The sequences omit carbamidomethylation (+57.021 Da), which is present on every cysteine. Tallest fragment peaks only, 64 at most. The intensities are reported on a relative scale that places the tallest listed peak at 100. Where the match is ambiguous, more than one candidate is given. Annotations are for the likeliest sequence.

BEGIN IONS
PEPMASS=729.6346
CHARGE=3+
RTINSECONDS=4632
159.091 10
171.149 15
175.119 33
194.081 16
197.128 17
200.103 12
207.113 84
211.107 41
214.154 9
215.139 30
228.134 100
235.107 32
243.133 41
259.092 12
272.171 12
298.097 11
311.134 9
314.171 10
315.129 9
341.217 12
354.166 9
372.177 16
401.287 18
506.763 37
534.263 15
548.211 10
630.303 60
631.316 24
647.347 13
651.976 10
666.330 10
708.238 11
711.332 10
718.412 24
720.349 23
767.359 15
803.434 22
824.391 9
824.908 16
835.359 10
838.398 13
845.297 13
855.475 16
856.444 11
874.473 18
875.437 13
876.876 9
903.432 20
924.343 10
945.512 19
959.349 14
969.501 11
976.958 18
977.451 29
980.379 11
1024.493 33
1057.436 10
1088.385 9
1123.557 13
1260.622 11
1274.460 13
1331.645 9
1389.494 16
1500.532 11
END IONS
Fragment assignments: 548.21 -> y4, 708.24 -> y5 +C, 845.30 -> y6 +H, 959.35 -> y7 +N, 1088.39 -> y8 +E, 1274.46 -> y9 +W, 1389.49 -> y10 +D, 980.38 -> y15^2+, 228.13 -> b2 +VQ, 341.22 -> b3 +L, 1500.53 -> y11-NH3, 211.11 -> b2-NH3, 315.13 -> internal-AQD, 354.17 -> internal-LEE-H2O, 372.18 -> internal-LEE, 159.09 -> imm(W)
Suggested sequence: VQLEEAQDWENHCHNDY, confident
Molecular formula: C92H127N27O34S
Calculated mass: 2185.8759 Da
Bond coverage: 9 of 16
Order not shown by the fragments: V1-Q2, E4-Q7, H14-Y17

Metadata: The study covers Alteromonas macleodii and Ruegeria pomeroyi DSS-3. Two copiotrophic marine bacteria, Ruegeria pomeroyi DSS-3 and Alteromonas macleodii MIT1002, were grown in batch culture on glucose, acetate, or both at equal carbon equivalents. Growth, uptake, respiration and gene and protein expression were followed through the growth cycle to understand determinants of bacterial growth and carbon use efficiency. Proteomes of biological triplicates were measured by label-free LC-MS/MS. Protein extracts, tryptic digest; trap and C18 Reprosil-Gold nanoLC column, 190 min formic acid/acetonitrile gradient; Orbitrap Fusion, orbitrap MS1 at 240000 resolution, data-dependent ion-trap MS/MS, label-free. Recorded for this sample: strain: DSS-3; material: cells; medium: acetate. Digest: trypsin. The data come from Orbitrap Fusion.